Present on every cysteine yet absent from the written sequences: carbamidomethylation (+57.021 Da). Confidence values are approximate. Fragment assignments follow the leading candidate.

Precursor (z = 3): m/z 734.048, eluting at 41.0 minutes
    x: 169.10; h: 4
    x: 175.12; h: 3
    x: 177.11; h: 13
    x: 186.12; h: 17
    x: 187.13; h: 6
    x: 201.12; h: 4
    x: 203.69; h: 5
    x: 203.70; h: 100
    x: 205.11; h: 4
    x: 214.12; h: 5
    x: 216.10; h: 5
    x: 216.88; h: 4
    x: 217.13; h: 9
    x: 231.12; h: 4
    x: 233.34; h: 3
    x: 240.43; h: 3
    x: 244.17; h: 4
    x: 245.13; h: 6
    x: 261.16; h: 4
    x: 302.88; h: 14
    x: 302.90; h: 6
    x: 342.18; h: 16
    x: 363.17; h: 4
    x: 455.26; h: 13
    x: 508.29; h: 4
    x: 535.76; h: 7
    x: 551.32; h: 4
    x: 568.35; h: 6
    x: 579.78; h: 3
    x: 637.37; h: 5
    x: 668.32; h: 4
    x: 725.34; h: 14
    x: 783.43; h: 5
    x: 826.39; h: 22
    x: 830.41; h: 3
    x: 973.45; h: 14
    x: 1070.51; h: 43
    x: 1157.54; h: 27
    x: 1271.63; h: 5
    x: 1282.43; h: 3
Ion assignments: {"175.12": "y1", "186.12": "a2", "201.12": "internal LS", "214.12": "b2", "216.10": "internal SQ", "217.13": "internal PF-CO", "245.13": "internal PF", "261.16": "internal FI", "342.18": "b3", "363.17": "internal SQF", "455.26": "b4", "508.29": "y4", "535.76": "y9^2", "551.32": "b5-NH3", "568.35": "b5", "637.37": "b6-H2O", "668.32": "y5", "725.34": "y6", "783.43": "b7", "826.39": "y7", "973.45": "y8", "1070.51": "y9", "1157.54": "y10"}
Proposed sequence: NVQLLSQFISPFTGCIYGR (prob. 99%)
Theoretical neutral mass: 2199.1147 Da | Matched intensity: 57% | Backbone bonds with an ion: 13 of 18 | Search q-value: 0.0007 | Protein: Small ribosomal subunit protein bS18m (Mrps18c, Q8R2L5) | Taxon: Mus musculus | Neutral mass: 2199.122 Da | Order taken from the database: N1-V2, S6-Q7, F8-I9, I16-G18

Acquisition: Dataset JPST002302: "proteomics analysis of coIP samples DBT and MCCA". This one is from Mus musculus. Experimental condition: treatment: IgG control pull-down. enzyme=trypsin. The measurements used Q Exactive as the mass spectrometer and HCD for fragmentation.